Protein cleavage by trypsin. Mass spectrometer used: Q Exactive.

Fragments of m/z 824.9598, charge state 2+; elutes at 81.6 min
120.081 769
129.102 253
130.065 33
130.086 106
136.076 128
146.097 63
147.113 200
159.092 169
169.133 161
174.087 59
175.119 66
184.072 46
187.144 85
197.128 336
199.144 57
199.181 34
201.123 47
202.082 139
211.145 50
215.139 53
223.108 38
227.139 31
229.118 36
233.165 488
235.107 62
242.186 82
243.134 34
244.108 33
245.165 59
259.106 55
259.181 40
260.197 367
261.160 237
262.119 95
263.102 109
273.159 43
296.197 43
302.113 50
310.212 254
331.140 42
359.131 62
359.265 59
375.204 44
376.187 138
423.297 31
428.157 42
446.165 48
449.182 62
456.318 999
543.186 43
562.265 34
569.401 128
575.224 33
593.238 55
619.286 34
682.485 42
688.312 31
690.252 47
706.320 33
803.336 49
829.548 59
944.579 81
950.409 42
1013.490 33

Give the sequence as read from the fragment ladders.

Precursor m/z 824.9598, charge 2+, neutral mass 1647.905 Da.

y series from the C-terminal end, starting value H2O + H+ (19.018):
y1 147.113: +128.095 = K
y2 260.197: +113.084 = L/I
y3 359.265: +99.068 = V
y4 456.318: +97.053 = P
y5 569.401: +113.083 = L/I
y6 682.485: +113.084 = L/I
y7 829.548: +147.063 = F
y8 944.579: +115.031 = D
End of the y ladder to MH+: 704.33 = an unresolved gap

b fragments, read from the N-terminus, starting with one proton (1.007):
b2 261.160: +260.153 = a gap that could be F + L/I
b3 375.204: +114.044 = N

Given the precursor mass, the b ion at 375.204 and the y ion at 944.579 break bonds that are 330.14 apart: an unresolved gap

So far the sequence reads [260.153 Da]N[330.14 Da]DFLLPVLK, with masses in place of the unread parts. Read L as L or I.

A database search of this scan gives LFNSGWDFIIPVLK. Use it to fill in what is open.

LF accounts for the 260.153 gap (calc. 260.152).
SGW accounts for the 330.14 gap (calc. 330.133).
Total: 1647.902 Da calculated, 1647.905 Da from the precursor.

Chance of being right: 0.99
Assignments: 147.113 is y(1) | 260.197 is y(2) | 359.265 is y(3) | 456.318 is y(4) | 569.401 is y(5) | 682.485 is y(6) | 829.548 is y(7) | 944.579 is y(8) | 261.160 is b(2) | 375.204 is b(3) | 129.102 is y(1)-H2O | 130.086 is y(1)-NH3 | 242.186 is y(2)-H2O | 688.312 is b(6)-NH3 | 803.336 is b(7)-NH3 | 950.409 is b(8)-NH3 | 233.165 is a(2) | 169.133 is internal-PV-CO | 174.087 is internal-NS-CO | 184.072 is internal-NS-H2O | 197.128 is internal-PV | 202.082 is internal-NS | 211.145 is internal-IP | 235.107 is internal-DF-CO | 244.108 is internal-GW | 259.106 is internal-NSG | 262.119 is internal-FN | 263.102 is internal-DF | 302.113 is internal-WD | 310.212 is internal-IPV | 331.140 is internal-SGW | 376.187 is internal-DFI | 423.297 is internal-IIPV | 446.165 is internal-SGWD | 449.182 is internal-WDF | 562.265 is internal-WDFI | 120.081 is imm(F) | 159.092 is imm(W)